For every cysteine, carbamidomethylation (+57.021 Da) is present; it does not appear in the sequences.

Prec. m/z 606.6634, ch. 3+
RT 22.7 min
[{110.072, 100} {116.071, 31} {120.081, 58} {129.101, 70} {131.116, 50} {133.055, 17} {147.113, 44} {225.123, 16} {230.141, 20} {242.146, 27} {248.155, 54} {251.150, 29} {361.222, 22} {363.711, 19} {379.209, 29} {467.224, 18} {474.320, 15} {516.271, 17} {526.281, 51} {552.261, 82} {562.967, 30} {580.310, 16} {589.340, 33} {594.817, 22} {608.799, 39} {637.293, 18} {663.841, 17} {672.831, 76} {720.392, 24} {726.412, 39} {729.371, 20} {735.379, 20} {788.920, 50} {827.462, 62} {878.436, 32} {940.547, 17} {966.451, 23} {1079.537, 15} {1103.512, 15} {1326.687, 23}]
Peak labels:
m/z 110.072: immonium H
m/z 672.831: b11++
m/z 129.101: y1-H2O
m/z 827.462: y7
m/z 526.281: y13+++
m/z 788.920: y13++
m/z 147.113: y1
m/z 726.412: y6
m/z 878.436: b7
m/z 116.071: y2-NH3++
m/z 251.150: HL internal
m/z 379.209: b3
m/z 720.392: y12++
m/z 1326.687: y11
m/z 735.379: b6
m/z 729.371: b12++
m/z 363.711: y6++
m/z 467.224: LTHD internal
m/z 940.547: y8
m/z 225.123: b2-NH3
Candidate peptides: {"LQHLENE[+14.0157]LTHDIITK": "leaning", "LQHLE[+14.0157]NELTHDIITK": "doubtful"}
Protein match: Alpha-1-antitrypsin (SERPINA1, P01009); Measured neutral mass: 1816.968 Da

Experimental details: Species sampled: Homo sapiens. Conditions of this sample: material: amniotic fluid. The proteins had been digested by trypsin. MS/MS acquired on Orbitrap Exploris 480.